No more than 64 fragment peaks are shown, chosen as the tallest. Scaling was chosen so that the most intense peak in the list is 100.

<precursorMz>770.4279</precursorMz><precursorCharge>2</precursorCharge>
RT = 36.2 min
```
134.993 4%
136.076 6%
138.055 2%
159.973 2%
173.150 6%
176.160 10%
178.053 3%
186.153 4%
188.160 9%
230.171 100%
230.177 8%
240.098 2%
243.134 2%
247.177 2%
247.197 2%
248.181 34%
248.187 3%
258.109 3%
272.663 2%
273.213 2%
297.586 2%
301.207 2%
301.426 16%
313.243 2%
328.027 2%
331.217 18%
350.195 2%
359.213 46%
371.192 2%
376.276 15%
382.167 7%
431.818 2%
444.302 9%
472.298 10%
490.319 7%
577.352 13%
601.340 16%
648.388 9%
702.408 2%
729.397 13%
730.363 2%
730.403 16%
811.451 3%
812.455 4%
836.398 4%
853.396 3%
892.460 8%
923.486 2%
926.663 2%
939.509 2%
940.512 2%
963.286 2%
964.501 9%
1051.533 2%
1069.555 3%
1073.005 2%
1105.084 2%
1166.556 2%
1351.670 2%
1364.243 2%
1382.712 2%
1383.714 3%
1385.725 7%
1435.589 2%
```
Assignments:
m/z 376.276: y1
m/z 490.319: y2
m/z 577.352: y3
m/z 648.388: y4
m/z 811.451: y5
m/z 939.509: y6
m/z 359.213: b1
m/z 472.298: b2
m/z 601.340: b3
m/z 729.397: b4
m/z 892.460: b5
m/z 1051.533: y7-NH3
m/z 331.217: a1
m/z 444.302: a2
m/z 371.192: int IEQ
m/z 136.076: imm Y
m/z 230.171: cleaved tag
Putative peptide: [+229.1629]-EIEQYASNK[+229.1629]
Est. probability: 99%
Mods: a TMT 6/10/11-plex tag on the N-terminus and a TMT 6/10/11-plex tag on K9; Explained intensity: 58%; Bonds covered: 8 of 8; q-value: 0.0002; From protein: Ras-related protein Rab-30 (Rab30, Q923S9); Protein's organism: Mus musculus; Residues the ladder does not order: none

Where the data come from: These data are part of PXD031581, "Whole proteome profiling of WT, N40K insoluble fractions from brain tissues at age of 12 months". This one is from Mus musculus. Recorded for this sample: run type: fraction series; material: hippocampus; time: 12 months of age; extract: RIPA-insoluble fraction (8 M urea, 2% SDS); tmt mix: wild type and N40K transgenic; fraction: 35. Protease used: trypsin. Instrument = Q Exactive HF; fragmentation = HCD.